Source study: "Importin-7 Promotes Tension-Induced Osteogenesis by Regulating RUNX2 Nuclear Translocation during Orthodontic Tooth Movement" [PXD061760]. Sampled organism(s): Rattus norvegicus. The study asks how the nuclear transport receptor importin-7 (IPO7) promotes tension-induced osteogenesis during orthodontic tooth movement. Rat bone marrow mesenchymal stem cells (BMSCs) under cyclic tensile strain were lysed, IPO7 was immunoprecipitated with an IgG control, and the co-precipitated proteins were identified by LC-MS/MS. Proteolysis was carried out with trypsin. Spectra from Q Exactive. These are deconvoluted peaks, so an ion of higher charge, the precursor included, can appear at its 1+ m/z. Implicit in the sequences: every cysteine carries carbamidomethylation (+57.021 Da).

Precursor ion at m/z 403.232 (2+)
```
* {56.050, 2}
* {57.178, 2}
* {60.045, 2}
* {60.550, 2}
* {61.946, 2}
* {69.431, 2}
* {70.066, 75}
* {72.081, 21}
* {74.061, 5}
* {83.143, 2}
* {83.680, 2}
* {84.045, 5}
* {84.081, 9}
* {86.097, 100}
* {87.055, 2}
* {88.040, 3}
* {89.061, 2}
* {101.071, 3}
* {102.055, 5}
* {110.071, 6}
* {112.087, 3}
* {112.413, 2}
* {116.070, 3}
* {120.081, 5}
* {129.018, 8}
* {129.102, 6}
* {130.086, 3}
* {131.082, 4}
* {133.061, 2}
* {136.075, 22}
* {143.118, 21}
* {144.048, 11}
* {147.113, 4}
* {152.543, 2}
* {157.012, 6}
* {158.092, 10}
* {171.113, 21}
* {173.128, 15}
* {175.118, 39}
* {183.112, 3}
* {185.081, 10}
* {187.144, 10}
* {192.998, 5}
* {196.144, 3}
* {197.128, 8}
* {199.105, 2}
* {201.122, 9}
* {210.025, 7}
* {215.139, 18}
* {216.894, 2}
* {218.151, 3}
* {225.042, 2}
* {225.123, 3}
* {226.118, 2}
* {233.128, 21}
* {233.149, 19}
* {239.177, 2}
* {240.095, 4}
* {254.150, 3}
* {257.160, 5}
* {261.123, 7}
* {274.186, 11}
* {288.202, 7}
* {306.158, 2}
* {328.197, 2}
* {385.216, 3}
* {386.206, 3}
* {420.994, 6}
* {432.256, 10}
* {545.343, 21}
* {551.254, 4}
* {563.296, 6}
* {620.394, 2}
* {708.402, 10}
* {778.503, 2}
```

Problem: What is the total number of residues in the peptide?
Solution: 7 residues long.

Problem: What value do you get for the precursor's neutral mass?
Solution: Computed: 804.449 Da. Method: (m/z − 1.00728) × 2.

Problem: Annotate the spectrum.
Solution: imm. L/I = 86.097 | imm. P = 70.066 | y1+ = 175.118 | imm. Y = 136.075 | internal AV-CO = 143.118 | a2+ = 233.128 | y5+ = 545.343 | internal AV = 171.113 | imm. V = 72.081 | internal LS-CO = 173.128 | y2+ = 274.186 | y1-NH3+ = 158.092 | y6+ = 708.402 | y4+ = 432.256 | internal LS = 201.122 | b2+ = 261.123 | y2-NH3+ = 257.160 | imm. R-NH3 = 112.087 | internal LS-H2O = 183.112 | imm. S = 60.045 | y3-NH3+ = 328.197

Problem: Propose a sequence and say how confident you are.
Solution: PYLSAVR
Est. probability: 95%

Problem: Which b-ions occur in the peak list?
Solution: b2.

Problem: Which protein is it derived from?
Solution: Actin related protein 2/3 complex, subunit 4 (Arpc4, A0ABZ3NNN1), residues 7 to 13.

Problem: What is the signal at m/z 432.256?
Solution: The annotation at m/z 432.256 is y4+, which stands for the last 4 residues (SAVR), charge 1+.